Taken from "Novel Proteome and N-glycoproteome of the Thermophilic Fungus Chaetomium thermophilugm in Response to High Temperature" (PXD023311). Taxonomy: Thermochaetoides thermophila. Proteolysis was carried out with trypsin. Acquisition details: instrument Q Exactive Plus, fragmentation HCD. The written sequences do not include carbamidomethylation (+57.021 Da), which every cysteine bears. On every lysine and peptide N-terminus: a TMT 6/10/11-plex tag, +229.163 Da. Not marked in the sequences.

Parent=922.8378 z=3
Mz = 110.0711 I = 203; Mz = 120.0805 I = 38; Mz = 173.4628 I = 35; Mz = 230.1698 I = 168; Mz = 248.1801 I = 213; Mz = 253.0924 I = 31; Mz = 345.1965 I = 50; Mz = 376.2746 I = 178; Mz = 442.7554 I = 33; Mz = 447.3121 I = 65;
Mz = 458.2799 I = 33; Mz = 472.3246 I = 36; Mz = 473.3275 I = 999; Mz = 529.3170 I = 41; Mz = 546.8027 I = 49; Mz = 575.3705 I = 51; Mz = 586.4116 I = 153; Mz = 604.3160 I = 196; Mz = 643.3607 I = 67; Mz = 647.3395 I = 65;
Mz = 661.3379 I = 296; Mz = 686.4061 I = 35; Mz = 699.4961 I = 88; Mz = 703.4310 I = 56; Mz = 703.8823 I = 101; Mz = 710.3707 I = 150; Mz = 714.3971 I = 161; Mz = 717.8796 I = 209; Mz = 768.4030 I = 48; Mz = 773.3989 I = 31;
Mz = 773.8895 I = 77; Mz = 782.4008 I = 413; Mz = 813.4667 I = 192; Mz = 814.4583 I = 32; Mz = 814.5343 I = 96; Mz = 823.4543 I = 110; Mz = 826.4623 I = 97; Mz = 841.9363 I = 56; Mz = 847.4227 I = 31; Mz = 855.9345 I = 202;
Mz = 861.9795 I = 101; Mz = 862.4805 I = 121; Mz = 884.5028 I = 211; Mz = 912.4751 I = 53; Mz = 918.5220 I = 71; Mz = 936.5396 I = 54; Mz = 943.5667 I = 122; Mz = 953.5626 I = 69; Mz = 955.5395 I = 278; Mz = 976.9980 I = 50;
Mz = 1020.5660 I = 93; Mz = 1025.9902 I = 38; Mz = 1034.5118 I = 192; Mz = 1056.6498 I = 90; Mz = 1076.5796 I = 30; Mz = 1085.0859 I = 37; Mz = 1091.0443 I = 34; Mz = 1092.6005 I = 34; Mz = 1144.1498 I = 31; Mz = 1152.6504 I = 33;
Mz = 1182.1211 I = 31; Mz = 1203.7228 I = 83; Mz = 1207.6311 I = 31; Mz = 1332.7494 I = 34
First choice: DLANAVAAHDNLEFLEDIIPK [high]
Theoretical neutral mass: 2765.5005 Da
Precursor mass error: -3.2 ppm
Bond coverage: 20 of 20
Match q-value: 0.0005
Protein match: Transcription factor CBF/NF-Y/archaeal histone domain-containing protein (CTHT_0034690, G0S6F1)
Taxon: Chaetomium thermophilum
Residues the ladder does not order: none
Marked peaks: 376.27 is y(1) +K; 473.33 is y(2) +P; 586.41 is y(3) +I; 699.50 is y(4) +I; 943.57 is y(6) +ED; 1056.65 is y(7) +L; 1203.72 is y(8) +F; 1332.75 is y(9) +E; 345.20 is b(1) +D; 458.28 is b(2) +L; 529.32 is b(3) +A; 643.36 is b(4) +N; 714.40 is b(5) +A; 813.47 is b(6) +V; 884.50 is b(7) +A; 955.54 is b(8) +A; 1092.60 is b(9) +H; 546.80 is b(9)^2; 1207.63 is b(10) +D; 604.32 is b(10)^2; 661.34 is b(11)^2 +N; 717.88 is b(12)^2 +L; 782.40 is b(13)^2 +E; 855.93 is b(14)^2 +F; 912.48 is b(15)^2 +L; 977.00 is b(16)^2 +E; 1034.51 is b(17)^2 +D; 1091.04 is b(18)^2 +I; 773.40 is b(13)-H2O^2; 773.89 is b(13)-NH3^2; 847.42 is b(14)-NH3^2; 1025.99 is b(17)-NH3^2; 686.41 is a(5); 253.09 is internal-HD; 110.07 is imm H; 120.08 is imm F; 230.17 is tag ion